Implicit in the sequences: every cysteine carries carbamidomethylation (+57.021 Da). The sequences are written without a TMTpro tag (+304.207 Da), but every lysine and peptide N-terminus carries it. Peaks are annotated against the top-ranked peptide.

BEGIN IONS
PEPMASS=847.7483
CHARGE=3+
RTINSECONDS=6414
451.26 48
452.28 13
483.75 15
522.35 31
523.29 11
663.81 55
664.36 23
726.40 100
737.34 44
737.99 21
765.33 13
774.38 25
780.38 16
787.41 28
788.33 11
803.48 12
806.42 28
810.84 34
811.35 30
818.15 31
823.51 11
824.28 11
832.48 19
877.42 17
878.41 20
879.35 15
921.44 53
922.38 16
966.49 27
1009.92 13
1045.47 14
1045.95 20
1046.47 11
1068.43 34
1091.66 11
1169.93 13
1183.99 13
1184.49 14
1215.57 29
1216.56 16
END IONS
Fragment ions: 451.26 -> y(3) +YLR, 806.42 -> y(6) +PEE, 921.44 -> y(7) +D, 1068.43 -> y(8) +F, 1215.57 -> y(9) +F, 737.99 -> y(11)++ +QM, 966.49 -> b(7), 663.81 -> b(10)++ +TQM, 737.34 -> b(11)++ +F, 810.84 -> b(12)++ +F, 1183.99 -> b(18)++, 1045.95 -> b(16)++ or y(17)-H2O++, 452.28 -> y(3) 13C, 922.38 -> y(7) 13C, 1216.56 -> y(9) 13C
Candidate sequences:
1. AGADYAITQMFFDPEEYLR	90%
Modified residues: only the fixed ones | Precursor mass error: +0.5 ppm | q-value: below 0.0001 | Protein match: Methylenetetrahydrofolate reductase (KY5_2086c, A0A291Q6N7) | Location: 166-184 | Order not fixed by the main ion series: A1-I7, Q9-M10, P14-E16, Y17-L18

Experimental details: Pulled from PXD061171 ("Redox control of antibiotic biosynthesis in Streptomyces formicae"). The sample is from Streptomyces formicae. Sample details: material: whole-cell biomass; medium: SFM agar; time: 5 days growth. Protease used: trypsin. How were the spectra acquired? On Orbitrap Eclipse, using CID. Fragment tolerance: 0.5 m/z.